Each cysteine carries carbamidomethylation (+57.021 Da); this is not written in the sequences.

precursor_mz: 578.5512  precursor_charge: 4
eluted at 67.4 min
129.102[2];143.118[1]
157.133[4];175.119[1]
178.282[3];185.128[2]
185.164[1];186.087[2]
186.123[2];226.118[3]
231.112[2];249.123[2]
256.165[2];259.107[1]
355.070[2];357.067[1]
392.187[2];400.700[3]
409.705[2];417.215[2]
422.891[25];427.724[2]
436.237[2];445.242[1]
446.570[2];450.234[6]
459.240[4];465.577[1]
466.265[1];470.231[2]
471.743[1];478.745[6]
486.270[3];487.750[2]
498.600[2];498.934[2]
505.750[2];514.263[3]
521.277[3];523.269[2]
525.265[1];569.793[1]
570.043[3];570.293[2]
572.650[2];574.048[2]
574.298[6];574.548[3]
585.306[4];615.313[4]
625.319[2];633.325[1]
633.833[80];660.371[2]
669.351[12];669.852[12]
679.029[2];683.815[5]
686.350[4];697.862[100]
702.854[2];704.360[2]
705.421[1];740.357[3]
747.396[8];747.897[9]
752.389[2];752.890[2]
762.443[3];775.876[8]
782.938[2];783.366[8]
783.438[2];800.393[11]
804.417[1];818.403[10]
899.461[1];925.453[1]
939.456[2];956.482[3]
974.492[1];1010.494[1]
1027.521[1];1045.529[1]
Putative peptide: EFKVEANVGAPQVAYRETFR
Match probability: 0.99
Alternatives: n/a
Mods: none; Elemental formula: C104H159N29O31; Precursor mass error: +0.0 ppm; Matched intensity: 80%; Bonds covered: 11 of 19; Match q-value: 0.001; Protein match: Elongation factor G (fusA, P80868); Observed mass: 2310.176 Da; Residues whose order the peaks leave open: E1-F2, K3-E5, A14-F19
Peak labels:
y1+	175.119
int AN	186.087
int PQ	226.118
a2+	249.123
b2-H2O+	259.107
b7-H2O++	400.700
b7++	409.705
y10+++	422.891
y11+++	446.570
b8-H2O++	450.234
b8++	459.240
y12+++	465.577
y7++	471.743
b9-H2O++	478.745
b4-H2O+	486.270
b9++	487.750
y13+++	498.600
y13+++ iso1	498.934
b10-H2O++	514.263
y8++	521.277
b10++	523.269
precursor-H2O++++	574.048
precursor-NH3++++	574.298
precursor-NH3++++ iso1	574.548
y9++	585.306
b5-H2O+	615.313
y10-NH3++	625.319
b5+	633.325
y10++	633.833
y11++	669.351
y11++ iso1	669.852
y18+++	679.029
b6-H2O+	686.350
y12++	697.862
b6+	704.360
y13++	747.396
y13++ iso1	747.897
b7-H2O+	800.393
y14++	804.417
b7+	818.403
b8-H2O+	899.461
y7-NH3+	925.453
b9-H2O+	956.482
b9+	974.492
b10-H2O+	1027.521
b10+	1045.529

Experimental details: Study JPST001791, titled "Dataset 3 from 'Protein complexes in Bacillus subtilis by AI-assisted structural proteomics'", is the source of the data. Derived from Bacillus subtilis subsp. subtilis str. 168. The sample: strain: 168; material: cells, soluble proteome; treatment: in-cell crosslinking with DSSO; extract: crosslinked peptides enriched by cation exchange and size exclusion chromatography. Proteins were digested with trypsin. Data acquired on Orbitrap Fusion Lumos.